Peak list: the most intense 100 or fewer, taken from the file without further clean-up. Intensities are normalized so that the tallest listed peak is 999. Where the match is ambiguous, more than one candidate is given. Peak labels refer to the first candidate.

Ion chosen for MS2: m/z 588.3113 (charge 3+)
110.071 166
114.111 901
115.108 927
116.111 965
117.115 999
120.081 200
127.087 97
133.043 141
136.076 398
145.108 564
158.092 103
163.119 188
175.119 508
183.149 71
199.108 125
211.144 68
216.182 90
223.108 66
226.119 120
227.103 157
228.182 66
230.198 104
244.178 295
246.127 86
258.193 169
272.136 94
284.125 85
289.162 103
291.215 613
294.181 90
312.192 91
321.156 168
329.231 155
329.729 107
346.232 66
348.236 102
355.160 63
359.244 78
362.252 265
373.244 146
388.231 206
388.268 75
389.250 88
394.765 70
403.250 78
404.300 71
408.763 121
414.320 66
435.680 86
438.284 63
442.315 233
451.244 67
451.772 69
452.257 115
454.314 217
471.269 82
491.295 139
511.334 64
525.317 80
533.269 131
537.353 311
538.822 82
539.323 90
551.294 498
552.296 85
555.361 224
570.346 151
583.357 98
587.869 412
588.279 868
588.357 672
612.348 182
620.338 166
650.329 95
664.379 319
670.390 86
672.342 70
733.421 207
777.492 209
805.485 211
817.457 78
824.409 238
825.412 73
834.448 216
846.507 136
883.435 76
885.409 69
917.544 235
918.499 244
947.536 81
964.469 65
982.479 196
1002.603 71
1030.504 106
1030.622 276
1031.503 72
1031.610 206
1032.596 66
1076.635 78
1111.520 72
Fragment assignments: y1 175.12, y2 289.16, y3 388.23, y4 551.29, y5 664.38, y6 824.41, y8 982.48, y9 1111.52, b1 244.18, b3 454.31, b4 555.36, y1-NH3 158.09, y2-NH3 272.14, y8-H2O 964.47, b4-H2O 537.35, a1 216.18, int(PEG) 284.13, int(PLT-H2O) 294.18, int(PLT) 312.19, imm C(cam) 133.04, imm Y 136.08, tag ion 145.11, reporter ion 114.11, reporter ion 115.11, reporter ion 116.11, reporter ion 117.12, y4 isotope 552.30, y6 isotope 825.41
Likeliest peptide: (+144.10)-VPLTPEGTC(+57.02)LYVNR
Confidence: confident, 99%
Close rivals: -
Mods: an iTRAQ 4-plex tag on the N-terminus and carbamidomethylation on C9 | Calculated mass: 1761.9205 Da | Bond coverage: 11 of 13 | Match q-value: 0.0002 | Protein's organism: Mus musculus | Observed mass: 1761.912 Da

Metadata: The origin of the sample is Mus musculus. Conditions of this sample: material: sperm; itraq mix: Cmtm4 knockout and wild type. The digestion used trypsin. MS instrument: Q Exactive.